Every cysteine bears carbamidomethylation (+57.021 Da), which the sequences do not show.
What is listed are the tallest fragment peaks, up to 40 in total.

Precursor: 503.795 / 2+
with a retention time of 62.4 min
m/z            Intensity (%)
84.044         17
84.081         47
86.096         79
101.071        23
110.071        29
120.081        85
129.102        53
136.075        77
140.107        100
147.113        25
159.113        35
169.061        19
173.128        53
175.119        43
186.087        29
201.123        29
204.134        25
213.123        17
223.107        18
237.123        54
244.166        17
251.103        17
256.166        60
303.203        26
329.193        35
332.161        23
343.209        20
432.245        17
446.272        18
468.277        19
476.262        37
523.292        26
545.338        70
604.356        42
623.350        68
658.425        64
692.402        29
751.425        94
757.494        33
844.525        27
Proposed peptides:
- AK[Propionyl]FKFPGR | fairly high
Modified residues: propionylation on K2 | Molecular formula: C49H75N13O10 | Monoisotopic mass: 1005.5760 Da | Intensity explained: 29% | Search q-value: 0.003 | Measured neutral mass: 1005.575 Da
Ion assignments:
  751.425 y6
  120.081 immonium F
  256.166 b2
  84.081 immonium K-NH3
  175.119 y1
  604.356 y5
  476.262 y4
  329.193 y3
  468.277 y7²⁺

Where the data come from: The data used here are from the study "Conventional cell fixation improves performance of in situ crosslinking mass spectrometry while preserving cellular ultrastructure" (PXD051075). The study's record names Escherichia coli and Homo sapiens. The sample: strain: A549; material: cells; treatment: 4% formaldehyde fixation; dose: 1 mM labeling reagent; time: 30 min labeling; medium: Ham's F-12K with 10% FBS. Proteolytic enzyme: trypsin. Peptides were fragmented with HCD and the spectra were recorded on Orbitrap Eclipse.